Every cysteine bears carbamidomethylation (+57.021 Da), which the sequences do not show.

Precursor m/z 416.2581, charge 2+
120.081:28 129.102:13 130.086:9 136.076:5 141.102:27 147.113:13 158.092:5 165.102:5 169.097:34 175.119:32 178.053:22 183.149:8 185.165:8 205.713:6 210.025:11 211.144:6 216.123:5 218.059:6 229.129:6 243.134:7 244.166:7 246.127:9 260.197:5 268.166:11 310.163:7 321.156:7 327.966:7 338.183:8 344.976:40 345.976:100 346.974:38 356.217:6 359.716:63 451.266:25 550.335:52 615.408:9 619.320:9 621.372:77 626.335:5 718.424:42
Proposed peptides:
1. IPAVIYR: very strong, 99%
Mods: none | Elemental formula: C40H66N10O9 | Precursor mass error: +0.3 ppm | Matched intensity: 51% | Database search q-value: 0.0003 | Source protein: Phosphatidylinositol-3,5-bisphosphate 3-phosphatase MTMR3 (MTMR3, Q13615) | Position in protein: 218-224 | Species: Homo sapiens | Precursor neutral mass: 830.502 Da
Peak identities: 621.372 -> y5 | 359.716 -> y6++ | 550.335 -> y4 | 718.424 -> y6 | 169.097 -> internal PA | 175.119 -> y1 | 141.102 -> internal PA-CO | 451.266 -> y3 | 268.166 -> internal PAV | 338.183 -> y2 | 183.149 -> a2 | 321.156 -> y2-NH3 | 211.144 -> b2 | 136.076 -> Imm-Y | 158.092 -> y1-NH3

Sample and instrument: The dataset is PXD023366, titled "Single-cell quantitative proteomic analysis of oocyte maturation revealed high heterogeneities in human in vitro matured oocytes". This one is from Homo sapiens. The sample: material: oocyte (single cell); time: metaphase II; treatment: in vivo maturation. The digesting enzyme was trypsin. Recorded with HCD fragmentation (instrument: Q Exactive HF).